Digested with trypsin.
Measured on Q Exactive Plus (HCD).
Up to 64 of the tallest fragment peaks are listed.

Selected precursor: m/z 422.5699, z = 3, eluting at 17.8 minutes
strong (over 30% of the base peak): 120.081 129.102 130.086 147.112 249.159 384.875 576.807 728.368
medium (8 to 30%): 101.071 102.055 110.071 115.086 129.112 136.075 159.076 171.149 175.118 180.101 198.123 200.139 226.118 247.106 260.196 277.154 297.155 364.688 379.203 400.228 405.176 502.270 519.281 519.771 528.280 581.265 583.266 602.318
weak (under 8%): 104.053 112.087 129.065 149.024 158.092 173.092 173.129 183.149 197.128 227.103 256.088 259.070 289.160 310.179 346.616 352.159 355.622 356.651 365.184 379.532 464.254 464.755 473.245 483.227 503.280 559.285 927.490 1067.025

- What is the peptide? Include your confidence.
  1) IPQAKPEGAQAR (very strong, 99%)

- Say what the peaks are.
  101.071 = Q immonium, 102.055 = E immonium, 112.087 = R-NH3 immonium, 129.112 = R immonium, 158.092 = y1-NH3, 175.118 = y1, 183.149 = a2, 297.155 = int. PQA, 364.688 = y7²⁺, 384.875 = y11³⁺, 464.254 = y9²⁺, 464.755 = y9²⁺+i, 502.270 = y5, 519.281 = y10-H2O²⁺, 519.771 = y10-NH3²⁺, 528.280 = y10²⁺, 576.807 = y11²⁺, 728.368 = y7, 927.490 = y9